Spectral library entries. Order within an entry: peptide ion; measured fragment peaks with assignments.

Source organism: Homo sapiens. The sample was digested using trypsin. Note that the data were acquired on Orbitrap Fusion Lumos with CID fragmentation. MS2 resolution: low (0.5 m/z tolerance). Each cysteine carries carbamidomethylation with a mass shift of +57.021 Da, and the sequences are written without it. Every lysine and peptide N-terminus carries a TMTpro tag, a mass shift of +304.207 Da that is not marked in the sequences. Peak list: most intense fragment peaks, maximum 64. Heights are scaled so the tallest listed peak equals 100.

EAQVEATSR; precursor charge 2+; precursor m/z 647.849
(406.26; 3) a1
(431.27; 4)
(434.31; 40) y4 or b1
(451.36; 29)
(452.18; 4)
(505.29; 7) b2
(534.06; 4)
(541.00; 6)
(557.05; 3)
(564.42; 10)
(568.24; 4)
(572.08; 5)
(572.75; 5)
(586.37; 3)
(591.20; 3)
(591.51; 3)
(594.20; 5)
(594.81; 4)
(599.01; 7)
(599.74; 5)
(600.10; 3)
(612.22; 3)
(615.59; 29)
(616.69; 9)
(617.22; 4)
(617.74; 5)
(618.41; 3)
(625.33; 20)
(625.82; 22)
(626.66; 43)
(627.12; 15)
(630.18; 36)
(630.92; 4)
(631.34; 4)
(633.23; 9)
(638.49; 3)
(639.03; 100) parent-H2O++
(692.47; 8)
(714.36; 5)
(732.45; 11) b4
(790.50; 6) y7
(827.36; 12)
(844.47; 6)
(861.54; 60) y8
(862.47; 7) y8 M+1
(891.43; 4)
(908.55; 4)
(932.50; 11) b6
(1033.65; 5) b7
(1062.60; 4)
(1063.65; 4)
(1065.49; 4)
(1102.63; 3) b8-H2O
(1116.56; 3)
(1120.60; 5) b8
(1133.62; 20)
(1134.64; 54)
(1135.60; 28)
(1136.60; 28)
(1137.58; 27)
(1138.59; 9)
(1139.59; 28)
(1140.61; 19)
(1162.57; 4)
Certainty: 99%